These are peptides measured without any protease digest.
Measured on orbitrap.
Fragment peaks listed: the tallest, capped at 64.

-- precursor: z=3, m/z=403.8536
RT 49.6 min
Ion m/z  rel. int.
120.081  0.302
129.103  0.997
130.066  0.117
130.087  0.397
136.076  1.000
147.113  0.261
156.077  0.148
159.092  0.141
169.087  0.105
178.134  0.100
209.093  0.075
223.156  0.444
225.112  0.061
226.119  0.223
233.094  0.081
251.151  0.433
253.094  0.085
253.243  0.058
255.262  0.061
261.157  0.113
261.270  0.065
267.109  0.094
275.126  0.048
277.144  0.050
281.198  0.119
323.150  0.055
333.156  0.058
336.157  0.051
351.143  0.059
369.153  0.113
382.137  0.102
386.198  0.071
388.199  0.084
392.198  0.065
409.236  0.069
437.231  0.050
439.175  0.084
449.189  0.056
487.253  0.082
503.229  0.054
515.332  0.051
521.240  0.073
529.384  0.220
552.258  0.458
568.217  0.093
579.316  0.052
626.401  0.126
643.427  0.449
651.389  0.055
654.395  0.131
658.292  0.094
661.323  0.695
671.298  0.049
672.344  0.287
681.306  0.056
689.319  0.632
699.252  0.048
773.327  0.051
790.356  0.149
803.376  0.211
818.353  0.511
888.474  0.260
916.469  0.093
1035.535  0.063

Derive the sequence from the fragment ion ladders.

With m/z 403.8536 and charge 3+, the precursor has a neutral mass of 1208.539 Da.

y series, C-terminal residue first, counted from water plus a proton (19.018):
y1 147.113: +128.095 = K
y2 261.157: +114.044 = N
y3 392.198: +131.041 = M
y4 521.240: +129.042 = E
y6 773.327: +252.087 = tentatively D + H, order unknown
From the last y ion to the whole peptide (MH+): 436.22 = an open gap

b ladder (N-terminus first), start = proton (1.007):
b2 251.151: +250.144 = tentatively H + L/I, order unknown
b3 437.231: +186.080 = W
b4 552.258: +115.027 = D
b5 689.319: +137.061 = H
b6 818.353: +129.034 = E
Step from the final b ion to the whole peptide (MH+ - H2O): 373.18 = an open gap

These steps get as far as {250.144}WDHEMNK, leaving the gaps open.

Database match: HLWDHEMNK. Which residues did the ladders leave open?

250.144: HL, 250.143 by calculation
Whole peptide: calculated 1208.540 Da, measured 1208.539.

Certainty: 0.99
Fragment ions: 129.103 y1-H2O; 130.087 y1-NH3; 147.113 y1; 159.092 Imm-W; 223.156 a2; 251.151 b2; 261.157 y2; 336.157 b5-H2O++; 382.137 internal DHE; 392.198 y3; 409.236 a3; 437.231 b3; 439.175 internal WDH; 503.229 y4-H2O; 521.240 y4; 552.258 b4; 568.217 internal WDHE; 661.323 a5; 689.319 b5; 773.327 y6; 818.353 b6